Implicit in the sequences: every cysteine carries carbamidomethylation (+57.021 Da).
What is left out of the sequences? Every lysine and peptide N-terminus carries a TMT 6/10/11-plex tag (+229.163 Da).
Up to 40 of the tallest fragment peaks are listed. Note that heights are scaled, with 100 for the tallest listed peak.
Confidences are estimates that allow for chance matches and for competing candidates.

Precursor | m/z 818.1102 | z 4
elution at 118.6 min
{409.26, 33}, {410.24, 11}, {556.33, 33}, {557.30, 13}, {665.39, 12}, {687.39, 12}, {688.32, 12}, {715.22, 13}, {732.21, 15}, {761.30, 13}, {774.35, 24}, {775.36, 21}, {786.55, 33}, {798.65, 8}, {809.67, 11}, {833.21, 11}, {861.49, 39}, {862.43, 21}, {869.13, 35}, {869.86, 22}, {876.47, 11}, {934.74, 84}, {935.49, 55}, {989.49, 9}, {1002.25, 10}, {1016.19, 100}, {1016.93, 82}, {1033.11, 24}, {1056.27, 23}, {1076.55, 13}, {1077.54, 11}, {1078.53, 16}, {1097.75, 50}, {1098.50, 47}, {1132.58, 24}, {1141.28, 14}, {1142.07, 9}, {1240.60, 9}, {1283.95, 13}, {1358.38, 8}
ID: FVEGVDSDYHDENMYYSQSSMFPHR
Certainty: near certain
Close rivals: none in contention
Mods: only the fixed ones | Elemental formula: C141[13C]4H202N35[15N]O47S2 | Theoretical neutral mass: 3268.4069 Da | Share of listed intensity explained: 58% | Cleavages seen: 12 of 24 | Protein match: CCR4-NOT transcription complex subunit 2 (CNOT2, Q9NZN8) | Species: Homo sapiens | Stretches of unproven order: F1-D6, S7-D8, Y9-N13, P23-R25
Fragment assignments: y3 at 409.26; y3 M+1 at 410.24; y4 at 556.33; y4 M+1 at 557.30; y5 at 687.39; y6 at 774.35; y19+++ at 798.65; y7 at 861.49; y7 M+1 at 862.43; b13++ at 869.13; b6 at 876.47; b14++ at 934.74; a7 at 935.49; y8 at 989.49; b15++ at 1016.19; y9 at 1076.55; b8 at 1078.53; b16++ at 1097.75; b17++ at 1141.28

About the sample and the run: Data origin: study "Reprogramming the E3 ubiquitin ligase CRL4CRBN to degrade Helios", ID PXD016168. Species: Homo sapiens. The digest was prepared with trypsin. Fragmentation was carried out by CID, with Orbitrap Fusion Lumos as the instrument. Expect fragment mass errors of up to 0.5 m/z.